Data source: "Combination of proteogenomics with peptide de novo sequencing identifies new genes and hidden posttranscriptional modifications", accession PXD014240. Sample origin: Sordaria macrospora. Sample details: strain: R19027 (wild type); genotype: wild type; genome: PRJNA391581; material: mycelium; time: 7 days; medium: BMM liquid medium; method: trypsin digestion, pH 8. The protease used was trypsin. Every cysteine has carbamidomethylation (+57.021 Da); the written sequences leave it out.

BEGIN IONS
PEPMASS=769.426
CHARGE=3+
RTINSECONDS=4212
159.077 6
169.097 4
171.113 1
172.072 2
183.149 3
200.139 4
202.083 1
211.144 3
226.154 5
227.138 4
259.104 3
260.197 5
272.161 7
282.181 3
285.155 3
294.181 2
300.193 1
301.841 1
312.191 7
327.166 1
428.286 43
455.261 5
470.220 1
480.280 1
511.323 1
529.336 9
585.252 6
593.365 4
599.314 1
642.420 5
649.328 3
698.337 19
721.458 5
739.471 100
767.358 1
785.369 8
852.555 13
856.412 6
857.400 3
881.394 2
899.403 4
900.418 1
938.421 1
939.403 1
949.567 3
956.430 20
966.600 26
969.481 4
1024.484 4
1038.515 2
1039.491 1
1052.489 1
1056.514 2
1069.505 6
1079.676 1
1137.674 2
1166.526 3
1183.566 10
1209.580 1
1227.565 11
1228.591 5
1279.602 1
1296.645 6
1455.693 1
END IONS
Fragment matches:
260.197	y2 +LK
428.286	y4 +PA
529.336	y5 +T
642.420	y6 +L
739.471	y7 +P
852.555	y8 +L
966.600	y9 +N
1079.676	y10 +L
159.077	b2 +SA
272.161	b3 +I
856.412	b8
969.481	b9 +I
1056.514	b10 +S
511.323	y5-18
721.458	y7-18
949.567	y9-17
480.280	b5-17
1038.515	b10-18
1039.491	b10-17
1209.580	b12-18
169.097	int. PA
171.113	int. GL
172.072	int. NG
183.149	int. IP-28
202.083	int. SN
211.144	int. IP
226.154	int. PK
259.104	int. SNG
282.181	int. AIP
285.155	int. NGL
294.181	int. PLT-18
312.191	int. PLT
585.252	int. PKEDD
593.365	int. PLTPAL
698.337	int. PKEDDI
Proposed sequence: SAIPKEDDISNGLNLPLTPALK
Match probability: 0.99
Competing matches: none
Modified residues: none
Theoretical neutral mass: 2305.2529 Da
Bond coverage: 13 of 21
From protein: Glutamate decarboxylase (SMACR_12755, A0A8S8ZNC3)
Residues: 5-26
Taxon: Sordaria macrospora
Observed mass: 2305.256 Da
Peptide ends: one end was not made by the enzyme